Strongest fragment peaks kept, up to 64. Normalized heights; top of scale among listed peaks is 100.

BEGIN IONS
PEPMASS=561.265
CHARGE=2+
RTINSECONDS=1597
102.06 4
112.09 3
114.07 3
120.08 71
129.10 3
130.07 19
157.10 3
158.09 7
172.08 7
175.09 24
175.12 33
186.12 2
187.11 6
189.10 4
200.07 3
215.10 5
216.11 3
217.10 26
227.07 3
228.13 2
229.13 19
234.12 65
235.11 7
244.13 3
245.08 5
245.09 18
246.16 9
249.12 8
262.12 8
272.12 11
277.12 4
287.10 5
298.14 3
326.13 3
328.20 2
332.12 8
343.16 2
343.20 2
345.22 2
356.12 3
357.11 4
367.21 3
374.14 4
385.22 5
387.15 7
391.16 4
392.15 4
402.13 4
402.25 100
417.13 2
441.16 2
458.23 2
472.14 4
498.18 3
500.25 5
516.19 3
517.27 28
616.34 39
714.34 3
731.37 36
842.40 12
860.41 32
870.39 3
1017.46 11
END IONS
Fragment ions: 402.25 y4; 120.08 F immonium; 234.12 a2; 616.34 y6; 731.37 y7; 175.12 y1; 860.41 y8; 517.27 y5; 229.13 y2-NH3; 245.09 b2-NH3; 842.40 y8-H2O; 272.12 internal VDG; 246.16 y2; 262.12 b2; 249.12 internal FE-CO; 158.09 y1-NH3; 387.15 internal DVDG; 187.11 internal DV-CO; 385.22 y4-NH3; 215.10 internal DV; 245.08 internal ED; 500.25 y5-NH3; 102.06 E immonium; 374.14 b3-NH3; 392.15 internal FED; 391.16 b3; 277.12 internal FE; 714.34 y7-NH3; 129.10 internal GV-CO; 227.07 internal ED-H2O; 157.10 internal GV; 112.09 R-NH3 immonium; 345.22 y3; 328.20 y3-NH3; 343.16 internal DGVA; 228.13 internal GVA
Peptide: NFEDVDGVAR [0.99]
Matched intensity: 77%
Bond coverage: 8 of 9

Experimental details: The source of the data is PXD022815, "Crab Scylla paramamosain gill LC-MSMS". The biological source of the sample is Scylla paramamosain. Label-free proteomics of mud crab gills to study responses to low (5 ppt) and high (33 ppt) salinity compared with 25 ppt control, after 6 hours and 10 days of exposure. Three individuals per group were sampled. The enzyme used for digestion was trypsin. The instrument in this experiment was Orbitrap Fusion Lumos; ions were fragmented by HCD.